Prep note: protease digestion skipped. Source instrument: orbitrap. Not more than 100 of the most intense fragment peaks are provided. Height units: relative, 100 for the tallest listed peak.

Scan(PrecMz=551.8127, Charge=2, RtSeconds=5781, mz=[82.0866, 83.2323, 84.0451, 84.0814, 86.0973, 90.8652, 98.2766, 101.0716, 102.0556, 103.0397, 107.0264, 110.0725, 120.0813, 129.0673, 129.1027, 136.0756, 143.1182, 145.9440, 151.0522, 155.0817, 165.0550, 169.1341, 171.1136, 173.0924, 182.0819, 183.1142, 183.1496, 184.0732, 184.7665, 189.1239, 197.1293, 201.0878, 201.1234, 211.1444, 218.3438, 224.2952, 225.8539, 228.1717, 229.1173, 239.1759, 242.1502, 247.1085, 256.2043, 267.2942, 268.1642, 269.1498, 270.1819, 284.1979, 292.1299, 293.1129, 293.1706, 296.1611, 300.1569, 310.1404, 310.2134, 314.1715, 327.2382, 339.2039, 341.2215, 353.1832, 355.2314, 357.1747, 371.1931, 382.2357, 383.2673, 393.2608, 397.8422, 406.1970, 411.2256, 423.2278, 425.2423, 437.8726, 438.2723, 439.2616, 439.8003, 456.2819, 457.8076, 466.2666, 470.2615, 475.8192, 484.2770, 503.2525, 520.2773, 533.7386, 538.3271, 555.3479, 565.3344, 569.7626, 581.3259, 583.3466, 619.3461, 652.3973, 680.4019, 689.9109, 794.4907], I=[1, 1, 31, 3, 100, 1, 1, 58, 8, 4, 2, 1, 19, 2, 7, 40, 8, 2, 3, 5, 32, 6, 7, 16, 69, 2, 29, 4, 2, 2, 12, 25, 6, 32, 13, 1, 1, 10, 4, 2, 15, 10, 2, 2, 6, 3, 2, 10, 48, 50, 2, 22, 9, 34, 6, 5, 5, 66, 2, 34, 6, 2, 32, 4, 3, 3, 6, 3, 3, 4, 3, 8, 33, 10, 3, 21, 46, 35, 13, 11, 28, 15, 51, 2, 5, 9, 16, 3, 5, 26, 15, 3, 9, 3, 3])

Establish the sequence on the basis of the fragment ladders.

At charge 2+, a precursor m/z of 551.8127 gives a neutral mass of 1101.611 Da.

We read the y series from the C-terminus, starting from water plus a proton (19.018):
y1 182.0819: +163.0641 = Y
y2 310.1404: +128.0585 = Q
y3 423.2278: +113.0874 = L/I
y4 520.2773: +97.0495 = P
y5 619.3461: +99.0688 = V
The gap from the last y ion to the whole peptide (MH+) is 483.27, which corresponds to an unread stretch

Reading from the N-terminal end, the b series starts at a proton (1.007):
b2 201.0878: +200.0805 = possibly A + E, or C + P
b3 314.1715: +113.0837 = L/I
b4 371.1931: +57.0216 = G
b5 484.2770: +113.0839 = L/I
b6 583.3466: +99.0696 = V
b7 680.4019: +97.0553 = P
From: last b ion; to: whole peptide (MH+ - H2O); difference: 404.21 = an unread stretch

Together the steps give [gap 200.0805]LGLVPLQY, with each open stretch written as its mass. Mass does not tell L from I, so L stands for either.

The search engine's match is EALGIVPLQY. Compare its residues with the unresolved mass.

200.0805 = EA (calculated 200.080)
Total: 1101.607 Da calculated, 1101.611 Da from the precursor.

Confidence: 99%
Matched peaks: y1 (182.08), y2 (310.14), y3 (423.23), y4 (520.28), y5 (619.35), b2 (201.09), b3 (314.17), b4 (371.19), b5 (484.28), b6 (583.35), b7 (680.40), y2-H2O (292.13), y2-NH3 (293.11), y3-NH3 (406.20), y4-NH3 (503.25), b3-H2O (296.16), b4-H2O (353.18), b5-H2O (466.27), b6-H2O (565.33), a1 (102.06), a2 (173.09), a5 (456.28), a6 (555.35), int LG-CO (143.12), int VP-CO (169.13), int LG (171.11), int PL-CO (183.15), int VP (197.13), int PL (211.14), int LQ (242.15), int GIV (270.18), int LGI (284.20), int IVP (310.21), int PLQ (339.20), int LGIV (383.27), int VPLQ (438.27), E-H2O immonium (84.05), L/I immonium (86.10), Q immonium (101.07), Y immonium (136.08)